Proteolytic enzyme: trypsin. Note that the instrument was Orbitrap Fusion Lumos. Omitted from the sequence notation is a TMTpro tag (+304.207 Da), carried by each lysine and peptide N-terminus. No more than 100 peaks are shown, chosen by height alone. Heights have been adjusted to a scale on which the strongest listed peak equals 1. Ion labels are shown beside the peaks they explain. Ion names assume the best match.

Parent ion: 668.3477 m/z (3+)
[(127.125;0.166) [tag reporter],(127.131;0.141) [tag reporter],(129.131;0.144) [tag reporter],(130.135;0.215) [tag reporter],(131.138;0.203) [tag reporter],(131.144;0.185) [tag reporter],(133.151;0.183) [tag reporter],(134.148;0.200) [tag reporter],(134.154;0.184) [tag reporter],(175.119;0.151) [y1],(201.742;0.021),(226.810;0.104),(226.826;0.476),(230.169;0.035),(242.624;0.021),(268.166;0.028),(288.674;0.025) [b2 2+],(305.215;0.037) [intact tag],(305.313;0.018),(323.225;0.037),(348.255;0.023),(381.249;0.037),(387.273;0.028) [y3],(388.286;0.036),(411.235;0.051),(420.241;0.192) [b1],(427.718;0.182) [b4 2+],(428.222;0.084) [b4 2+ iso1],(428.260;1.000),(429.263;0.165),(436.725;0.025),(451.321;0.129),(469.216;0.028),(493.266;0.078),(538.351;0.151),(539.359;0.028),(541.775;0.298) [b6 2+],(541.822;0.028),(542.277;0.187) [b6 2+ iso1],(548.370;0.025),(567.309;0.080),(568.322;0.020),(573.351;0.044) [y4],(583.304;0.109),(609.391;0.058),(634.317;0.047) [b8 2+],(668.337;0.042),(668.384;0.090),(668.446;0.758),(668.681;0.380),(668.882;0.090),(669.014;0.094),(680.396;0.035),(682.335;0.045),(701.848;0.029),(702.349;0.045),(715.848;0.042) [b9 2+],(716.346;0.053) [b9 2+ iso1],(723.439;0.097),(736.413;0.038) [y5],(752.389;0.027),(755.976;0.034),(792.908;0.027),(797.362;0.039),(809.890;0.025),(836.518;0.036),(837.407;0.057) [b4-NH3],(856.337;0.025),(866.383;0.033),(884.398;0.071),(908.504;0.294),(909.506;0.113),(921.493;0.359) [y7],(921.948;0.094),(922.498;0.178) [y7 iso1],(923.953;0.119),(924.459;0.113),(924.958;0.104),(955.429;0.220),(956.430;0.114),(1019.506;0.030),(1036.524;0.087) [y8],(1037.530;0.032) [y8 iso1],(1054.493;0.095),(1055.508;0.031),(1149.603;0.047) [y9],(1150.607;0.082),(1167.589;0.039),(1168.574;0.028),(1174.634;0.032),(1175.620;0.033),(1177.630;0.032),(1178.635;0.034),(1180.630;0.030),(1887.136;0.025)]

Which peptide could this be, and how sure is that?
DRYDLN(deam)GQYWLVR, near certain, 99%